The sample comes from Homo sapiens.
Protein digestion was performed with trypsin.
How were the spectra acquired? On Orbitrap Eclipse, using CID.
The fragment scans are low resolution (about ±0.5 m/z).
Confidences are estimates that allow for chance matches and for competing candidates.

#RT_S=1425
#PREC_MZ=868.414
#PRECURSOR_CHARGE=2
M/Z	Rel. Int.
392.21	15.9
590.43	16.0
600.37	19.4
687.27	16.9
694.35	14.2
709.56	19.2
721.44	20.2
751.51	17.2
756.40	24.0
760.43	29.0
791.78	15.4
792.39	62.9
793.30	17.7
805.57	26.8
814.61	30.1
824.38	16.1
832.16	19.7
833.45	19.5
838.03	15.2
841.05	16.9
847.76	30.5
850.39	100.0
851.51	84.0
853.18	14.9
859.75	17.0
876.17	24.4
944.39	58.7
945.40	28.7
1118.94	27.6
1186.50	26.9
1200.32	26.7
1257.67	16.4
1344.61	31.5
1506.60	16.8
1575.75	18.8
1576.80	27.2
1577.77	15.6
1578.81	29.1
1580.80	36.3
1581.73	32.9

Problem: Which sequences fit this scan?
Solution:
  (tmtpro)-SSAGNAPC(cam)SPC(cam)PAR, almost certain, 99%

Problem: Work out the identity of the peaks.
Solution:
392.21	b1
600.37	y5
687.27	y6
721.44	b5
792.39	b6
793.30	b6+i
859.75	p-H2O²⁺
944.39	y8
945.40	y8+i
1186.50	y11
1257.67	y12
1344.61	y13